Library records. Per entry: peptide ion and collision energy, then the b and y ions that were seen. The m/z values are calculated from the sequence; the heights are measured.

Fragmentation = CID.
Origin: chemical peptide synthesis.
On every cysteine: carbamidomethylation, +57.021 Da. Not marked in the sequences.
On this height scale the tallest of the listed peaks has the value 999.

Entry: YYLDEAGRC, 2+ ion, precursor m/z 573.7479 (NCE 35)
(179.05,30) <y1+>
(327.13,380) <b2+>
(335.15,30) <y2+>
(392.17,240) <y3+>
(410.68,30) <y7++>
(440.22,130) <b3+>
(463.21,240) <y4+>
(484.73,50) <b8++>
(492.22,50) <y8++>
(555.24,290) <b4+>
(592.25,170) <y5+>
(684.29,110) <b5+>
(707.28,509) <y6+>
(755.32,80) <b6+>
(812.35,20) <b7+>
(820.36,999) <y7+>
(968.45,170) <b8+>
(983.43,30) <y8+>

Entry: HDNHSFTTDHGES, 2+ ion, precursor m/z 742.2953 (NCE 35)
(235.09,20) <y2+>
(253.09,170) <b2+>
(367.14,30) <b3+>
(504.19,140) <b4+>
(591.23,100) <b5+>
(616.25,80) <y11++>
(625.25,200) <b11++>
(645.25,110) <y6+>
(673.77,999) <y12++>
(746.30,10) <y7+>
(839.34,70) <b7+>
(893.36,120) <y8+>
(980.40,210) <y9+>
(1117.45,130) <y10+>
(1231.50,300) <y11+>
(1346.52,50) <y12+>

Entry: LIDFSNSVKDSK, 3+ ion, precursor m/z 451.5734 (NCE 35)
(227.18,130) <b2+>
(234.14,90) <y2+>
(342.20,20) <b3+>
(432.72,20) <y8++>
(506.26,80) <y9++>
(560.29,120) <b10++>
(563.77,999) <y10++>
(620.31,110) <y11++>

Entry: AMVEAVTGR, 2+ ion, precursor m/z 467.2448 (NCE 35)
(175.12,220) <y1+>
(203.08,320) <b2+>
(232.14,180) <y2+>
(302.15,260) <b3+>
(333.19,490) <y3+>
(366.21,819) <y7++>
(431.20,310) <b4+>
(432.26,899) <y4+>
(502.23,320) <b5+>
(503.29,500) <y5+>
(601.30,340) <b6+>
(632.34,779) <y6+>
(702.35,210) <b7+>
(731.40,999) <y7+>
(759.37,40) <b8+>

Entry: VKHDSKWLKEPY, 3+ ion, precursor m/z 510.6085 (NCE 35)
(182.08,50) <y1+>
(183.12,20) <b3++>
(228.17,70) <b2+>
(279.13,120) <y2+>
(348.20,120) <b6++>
(408.18,10) <y3+>
(418.22,60) <y6++>
(441.24,50) <b7++>
(480.26,210) <b4+>
(482.27,30) <y7++>
(497.78,50) <b8++>
(525.78,210) <y8++>
(536.27,50) <y4+>
(561.82,40) <b9++>
(567.29,10) <b5+>
(583.30,60) <y9++>
(626.35,110) <b10++>
(649.36,90) <y5+>
(651.83,999) <y10++>
(674.87,110) <b11++>
(695.38,50) <b6+>
(715.88,70) <y11++>
(835.43,90) <y6+>
(1050.56,20) <y8+>

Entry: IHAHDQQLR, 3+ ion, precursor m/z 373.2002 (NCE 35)
(175.12,46) <y1+>
(230.13,57) <b4++>
(251.15,310) <b2+>
(272.66,23) <y4++>
(288.20,264) <y2+>
(322.19,80) <b3+>
(330.18,195) <y5++>
(351.67,161) <b6++>
(398.71,103) <y6++>
(415.70,34) <b7++>
(416.26,241) <y3+>
(434.23,999) <y7++>
(459.25,92) <b4+>
(472.24,23) <b8++>
(502.75,758) <y8++>
(544.32,138) <y4+>
(574.27,34) <b5+>
(659.35,115) <y5+>
(796.41,46) <y6+>

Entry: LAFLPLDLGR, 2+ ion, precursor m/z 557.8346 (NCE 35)
(185.13,40) <b2+>
(287.17,50) <y5++>
(332.20,240) <b3+>
(335.70,80) <y6++>
(345.22,20) <y3+>
(392.24,20) <y7++>
(445.28,280) <b4+>
(460.25,20) <y4+>
(465.77,90) <y8++>
(573.34,10) <y5+>
(670.39,999) <y6+>
(783.47,110) <y7+>
(883.53,10) <b8+>
(930.54,160) <y8+>

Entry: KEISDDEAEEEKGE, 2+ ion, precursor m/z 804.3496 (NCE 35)
(258.14,76) <b2+>
(333.18,257) <y3+>
(371.23,257) <b3+>
(444.70,30) <b8++>
(458.26,76) <b4+>
(462.22,227) <y4+>
(509.22,15) <b9++>
(573.29,545) <b5+>
(573.74,151) <b10++>
(591.26,348) <y5+>
(638.26,45) <b11++>
(675.78,76) <y12++>
(688.31,272) <b6+>
(702.31,272) <b12++>
(720.30,227) <y6+>
(730.82,454) <b13++>
(740.30,303) <y13++>
(791.34,257) <y7+>
(817.36,106) <b7+>
(888.39,121) <b8+>
(920.38,454) <y8+>
(1017.44,303) <b9+>
(1035.41,741) <y9+>
(1146.48,363) <b10+>
(1150.44,257) <y10+>
(1237.47,999) <y11+>
(1275.52,545) <b11+>
(1350.55,651) <y12+>
(1403.62,15) <b12+>

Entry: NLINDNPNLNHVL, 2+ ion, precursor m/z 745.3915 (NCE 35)
(228.13,70) <b2+>
(341.22,110) <b3+>
(355.20,20) <y6++>
(368.23,40) <y3+>
(455.26,90) <b4+>
(482.27,120) <y4+>
(518.26,30) <y9++>
(570.29,160) <b5+>
(575.29,40) <y10++>
(595.36,80) <y5+>
(630.31,130) <b11++>
(631.83,350) <y11++>
(679.84,999) <b12++>
(684.33,120) <b6+>
(688.37,160) <y12++>
(709.40,120) <y6+>
(781.38,40) <b7+>
(806.45,370) <y7+>
(895.43,30) <b8+>
(920.49,220) <y8+>
(1008.51,80) <b9+>
(1035.52,110) <y9+>
(1122.55,10) <b10+>
(1149.56,160) <y10+>
(1259.61,20) <b11+>
(1262.65,280) <y11+>

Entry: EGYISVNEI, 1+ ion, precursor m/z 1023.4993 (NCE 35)
(350.13,58) <b3+>
(375.19,115) <y3+>
(463.22,135) <b4+>
(474.26,135) <y4+>
(550.25,115) <b5+>
(561.29,596) <y5+>
(649.32,384) <b6+>
(674.37,384) <y6+>
(763.36,288) <b7+>
(837.44,135) <y7+>
(892.40,999) <b8+>

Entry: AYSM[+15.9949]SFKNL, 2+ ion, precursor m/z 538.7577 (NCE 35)
(235.11,260) <b2+>
(246.14,240) <y2+>
(322.14,80) <b3+>
(374.24,240) <y3+>
(416.19,40) <b7++>
(421.71,400) <y7++>
(469.18,90) <b4+>
(473.21,380) <b8++>
(503.24,130) <y8++>
(521.31,999) <y4+>
(556.21,40) <b5+>
(608.34,250) <y5+>
(703.28,240) <b6+>
(755.38,120) <y6+>
(831.37,509) <b7+>
(842.41,869) <y7+>
(945.41,300) <b8+>